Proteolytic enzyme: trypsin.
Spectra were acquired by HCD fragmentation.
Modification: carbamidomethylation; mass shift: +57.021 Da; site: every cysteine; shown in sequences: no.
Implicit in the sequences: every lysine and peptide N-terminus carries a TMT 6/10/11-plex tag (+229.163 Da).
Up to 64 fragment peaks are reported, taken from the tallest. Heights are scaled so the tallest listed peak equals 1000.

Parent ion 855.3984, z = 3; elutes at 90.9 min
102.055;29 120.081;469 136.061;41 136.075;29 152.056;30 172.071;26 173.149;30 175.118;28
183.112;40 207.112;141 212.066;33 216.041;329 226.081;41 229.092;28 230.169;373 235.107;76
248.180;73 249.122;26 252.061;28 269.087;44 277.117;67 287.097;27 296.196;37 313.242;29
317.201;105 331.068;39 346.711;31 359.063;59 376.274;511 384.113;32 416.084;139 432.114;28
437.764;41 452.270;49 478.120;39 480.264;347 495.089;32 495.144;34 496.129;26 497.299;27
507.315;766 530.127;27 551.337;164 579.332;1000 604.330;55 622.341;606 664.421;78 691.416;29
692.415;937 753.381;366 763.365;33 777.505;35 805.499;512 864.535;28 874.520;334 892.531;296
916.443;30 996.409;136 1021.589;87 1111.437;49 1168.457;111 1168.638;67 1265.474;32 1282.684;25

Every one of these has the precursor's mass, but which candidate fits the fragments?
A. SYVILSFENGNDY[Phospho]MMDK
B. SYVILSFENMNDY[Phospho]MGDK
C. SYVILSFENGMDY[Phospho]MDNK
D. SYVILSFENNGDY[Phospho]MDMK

Best fit: D
b and y ions matched to peaks: 13 for A, 9 for B, 9 for C and 15 for D.

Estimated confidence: 99%
Explained peaks: 579.33 is b(3), 692.42 is b(4), 507.32 is y(2), 622.34 is y(3), 805.50 is b(5), 376.27 is y(1), 120.08 is imm F, 230.17 is intact tag, 753.38 is y(4), 480.26 is b(2), 874.52 is b(6)-H2O, 216.04 is imm Y(ph), 892.53 is b(6), 551.34 is a(3), 207.11 is SF-CO internal, 416.08 is GDY[Phospho] internal, 996.41 is y(5), 1168.46 is y(7), 317.20 is b(1), 1021.59 is b(7)-H2O, 664.42 is a(4), 235.11 is SF internal, 1168.64 is b(8), 277.12 is FE internal, 359.06 is DY[Phospho] internal, 604.33 is y(3)-H2O, 1111.44 is y(6), 452.27 is a(2), 331.07 is DY[Phospho]-CO internal, 777.51 is a(5), 1265.47 is y(8)-NH3, 102.06 is imm E, 136.08 is imm Y, 864.54 is a(6), 229.09 is NN internal, 287.10 is NGD internal, 530.13 is NGDY[Phospho] internal, 172.07 is NG internal, 249.12 is FE-CO internal, 1282.68 is b(9)